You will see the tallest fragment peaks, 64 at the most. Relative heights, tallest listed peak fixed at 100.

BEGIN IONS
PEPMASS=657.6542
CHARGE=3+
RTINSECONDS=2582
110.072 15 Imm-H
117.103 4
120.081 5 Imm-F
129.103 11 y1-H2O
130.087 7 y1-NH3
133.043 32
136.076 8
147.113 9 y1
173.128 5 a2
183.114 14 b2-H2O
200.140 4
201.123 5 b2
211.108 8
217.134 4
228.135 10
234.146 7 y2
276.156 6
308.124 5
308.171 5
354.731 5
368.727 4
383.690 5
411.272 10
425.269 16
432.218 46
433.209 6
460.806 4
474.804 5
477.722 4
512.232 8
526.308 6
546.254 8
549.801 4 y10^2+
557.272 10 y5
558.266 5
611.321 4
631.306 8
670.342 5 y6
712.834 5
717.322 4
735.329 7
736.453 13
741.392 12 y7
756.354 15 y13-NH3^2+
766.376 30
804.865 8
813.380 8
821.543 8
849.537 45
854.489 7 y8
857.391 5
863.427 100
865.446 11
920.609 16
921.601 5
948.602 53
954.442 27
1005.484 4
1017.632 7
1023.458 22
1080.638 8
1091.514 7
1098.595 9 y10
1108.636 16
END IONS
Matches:
* ISNQEED[+57.0215]PFIAIHADSK, probability 30%
* ISNQEE[+57.0215]DPFIAIHADSK, probability 20%
* ISNQE[+57.0215]EDPFIAIHADSK, probability 20%
The fragments leave the site open.

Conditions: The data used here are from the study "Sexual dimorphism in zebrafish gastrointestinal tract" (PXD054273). The sample originates from Danio rerio. Recorded for this sample: material: gastrointestinal tract. The proteins had been digested by trypsin. Mass spectrometer: Q Exactive HF. Fragmentation method: HCD.